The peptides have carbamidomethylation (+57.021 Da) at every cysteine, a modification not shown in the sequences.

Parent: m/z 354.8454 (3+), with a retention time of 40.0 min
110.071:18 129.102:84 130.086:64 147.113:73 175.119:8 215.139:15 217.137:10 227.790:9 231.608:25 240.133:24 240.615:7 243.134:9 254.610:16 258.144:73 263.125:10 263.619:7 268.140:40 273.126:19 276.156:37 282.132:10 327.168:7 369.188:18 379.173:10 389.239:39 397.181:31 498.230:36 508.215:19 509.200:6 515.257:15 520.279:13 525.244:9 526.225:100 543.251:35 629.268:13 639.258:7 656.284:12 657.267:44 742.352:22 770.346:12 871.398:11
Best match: QREEMLEK, near certain, 99%
Mods: none
Calculated mass: 1061.5175 Da
Mass error: -3.0 ppm
Bonds covered: 4 of 7
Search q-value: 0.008
Neutral mass: 1061.514 Da
Interpreted peaks:
* 526.225 = b4-NH3
* 129.102 = y1-H2O
* 147.113 = y1
* 258.144 = y2-H2O
* 130.086 = y1-NH3
* 657.267 = b5-NH3
* 268.140 = b2-NH3
* 389.239 = y3
* 276.156 = y2
* 543.251 = b4
* 397.181 = b3-NH3
* 215.139 = int. LE-CO
* 515.257 = a4
* 520.279 = y4
* 770.346 = b6-NH3
* 656.284 = b5-H2O
* 263.125 = b4-H2O^2+
* 243.134 = int. LE
* 525.244 = b4-H2O
* 263.619 = b4-NH3^2+

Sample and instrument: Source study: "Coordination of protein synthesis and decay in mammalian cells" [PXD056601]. Taxonomy: Mus musculus. Cleavage enzyme: trypsin. Spectra were acquired by HCD fragmentation; the instrument was Orbitrap Exploris 480.